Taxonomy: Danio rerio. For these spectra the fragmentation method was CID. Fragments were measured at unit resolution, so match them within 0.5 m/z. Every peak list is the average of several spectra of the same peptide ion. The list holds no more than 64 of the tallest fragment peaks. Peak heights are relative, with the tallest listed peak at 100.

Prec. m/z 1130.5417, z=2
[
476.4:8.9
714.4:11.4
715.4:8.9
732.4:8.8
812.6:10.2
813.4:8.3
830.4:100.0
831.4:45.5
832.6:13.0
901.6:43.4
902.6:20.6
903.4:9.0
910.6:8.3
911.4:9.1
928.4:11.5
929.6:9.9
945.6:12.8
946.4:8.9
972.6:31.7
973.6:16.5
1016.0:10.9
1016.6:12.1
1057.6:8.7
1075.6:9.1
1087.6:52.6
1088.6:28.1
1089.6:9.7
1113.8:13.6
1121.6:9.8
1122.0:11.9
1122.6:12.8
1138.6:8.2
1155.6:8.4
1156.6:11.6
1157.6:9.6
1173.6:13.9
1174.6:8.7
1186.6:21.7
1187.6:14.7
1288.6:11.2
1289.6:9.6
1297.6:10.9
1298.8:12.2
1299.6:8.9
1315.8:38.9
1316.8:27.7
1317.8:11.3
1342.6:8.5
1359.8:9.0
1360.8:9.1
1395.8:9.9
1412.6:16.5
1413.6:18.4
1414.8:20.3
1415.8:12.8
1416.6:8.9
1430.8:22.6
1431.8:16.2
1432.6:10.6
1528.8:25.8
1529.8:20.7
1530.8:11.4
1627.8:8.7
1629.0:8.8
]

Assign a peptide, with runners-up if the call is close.
TQMSGQVNVEVDAAPQEDLTK (very strong, 99%)

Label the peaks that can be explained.
476.4 [y4]; 714.4 [b7-H2O]; 732.4 [b7]; 812.6 [y7-H2O]; 830.4 [y7]; 831.4 [y7 iso1]; 901.6 [y8]; 902.6 [y8 iso1]; 928.4 [b9-NH3]; 945.6 [b9]; 946.4 [b9 iso1]; 972.6 [y9]; 973.6 [y9 iso1]; 1057.6 [b10-NH3]; 1087.6 [y10]; 1088.6 [y10 iso1]; 1121.6 [p-H2O++]; 1155.6 [b11-H2O]; 1156.6 [b11-NH3]; 1157.6 [b11-NH3 iso1]; 1173.6 [b11]; 1174.6 [b11 iso1]; 1186.6 [y11]; 1187.6 [y11 iso1]; 1288.6 [b12]; 1289.6 [b12 iso1]; 1315.8 [y12]; 1316.8 [y12 iso1]; 1342.6 [b13-NH3]; 1359.8 [b13]; 1360.8 [b13 iso1]; 1412.6 [b14-H2O]; 1414.8 [y13]; 1415.8 [y13 iso1]; 1430.8 [b14]; 1431.8 [b14 iso1]; 1528.8 [y14]; 1529.8 [y14 iso1]; 1627.8 [y15]; 1629.0 [y15 iso1]

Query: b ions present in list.
b7, b9, b11, b12, b13 and b14.

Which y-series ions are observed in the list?
y4, y7, y8, y9, y10, y11, y12, y13, y14 and y15.

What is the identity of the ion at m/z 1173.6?
m/z 1173.6 is identified as b11, representing the first 11 residues (TQMSGQVNVEV), charge 1+.

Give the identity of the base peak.
At m/z 830.4 the ion is y7, which denotes the last 7 residues (PQEDLTK), charge 1+.